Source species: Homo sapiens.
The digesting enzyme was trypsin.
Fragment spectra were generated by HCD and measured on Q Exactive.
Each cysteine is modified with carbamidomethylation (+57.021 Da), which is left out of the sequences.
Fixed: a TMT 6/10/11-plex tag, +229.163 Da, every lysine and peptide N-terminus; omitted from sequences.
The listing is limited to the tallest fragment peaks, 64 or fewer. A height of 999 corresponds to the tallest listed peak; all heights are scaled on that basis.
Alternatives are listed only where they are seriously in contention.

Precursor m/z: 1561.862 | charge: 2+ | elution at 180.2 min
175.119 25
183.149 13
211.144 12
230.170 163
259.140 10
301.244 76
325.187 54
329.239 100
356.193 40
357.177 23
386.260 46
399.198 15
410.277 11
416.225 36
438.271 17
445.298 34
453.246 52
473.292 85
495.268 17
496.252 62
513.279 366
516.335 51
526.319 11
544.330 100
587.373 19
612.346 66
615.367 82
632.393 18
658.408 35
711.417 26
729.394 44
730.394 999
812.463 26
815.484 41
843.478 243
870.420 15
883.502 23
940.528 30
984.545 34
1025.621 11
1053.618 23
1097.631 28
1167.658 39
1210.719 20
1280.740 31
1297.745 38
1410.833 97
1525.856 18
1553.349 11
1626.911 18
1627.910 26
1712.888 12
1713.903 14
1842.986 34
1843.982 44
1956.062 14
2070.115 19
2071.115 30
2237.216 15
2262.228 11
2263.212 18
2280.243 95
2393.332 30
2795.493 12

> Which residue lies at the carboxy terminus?
R (arginine).

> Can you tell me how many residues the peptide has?
Peptide length = 29 residues.

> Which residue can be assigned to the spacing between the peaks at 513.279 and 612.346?
Observed 99.067, residue mass 99.068, matched to valine (V).

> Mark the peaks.
175.119	y1 +R
416.225	y4 +PSG
513.279	y5 +P
612.346	y6 +V
711.417	y7 +V
812.463	y8 +T
883.502	y9 +A
984.545	y10 +T
1097.631	y11 +L
1210.719	y12 +L
1297.745	y13 +S
1410.833	y14 +L
1525.856	y15 +D
1626.911	y16 +T
1842.986	y18 +SE
1956.062	y19 +I
2070.115	y20 +N
2280.243	y22 +PI
2393.332	y23 +I
329.239	b1 +V
386.260	b2 +G
473.292	b3 +S
544.330	b4 +A
615.367	b5 +A
730.394	b6 +D
843.478	b7 +I
940.528	b8 +P
1053.618	b9 +I
1167.658	b10 +N
1280.740	b11 +I
1712.888	b15
399.198	y4-17
495.268	y5-18
496.252	y5-17
2262.228	y22-18
2263.212	y22-17
526.319	b4-18
301.244	a1
445.298	a3
516.335	a4
587.373	a5
815.484	a7
1025.621	a9
1553.349	parent-17^2+
183.149	internal-IP-28
211.144	internal-IP
325.187	internal-PIN
438.271	internal-IPIN
230.170	tag ion
1627.910	y16 iso1
1713.903	b15 iso1
1843.982	y18 iso1
2071.115	y20 iso1

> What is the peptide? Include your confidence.
VGSAADIPINISETDLSLLTATVVPPSGR [99%]

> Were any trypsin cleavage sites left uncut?
None.

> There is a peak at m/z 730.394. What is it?
m/z 730.394 = b6; the first 6 residues (VGSAAD), charge 1+.

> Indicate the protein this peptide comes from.
Filamin-A (FLNA, P21333), residues 1965 to 1993.

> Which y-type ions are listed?
y1, y4, y5, y6, y7, y8, y9, y10, y11, y12, y13, y14, y15, y16, y18, y19, y20, y22 and y23.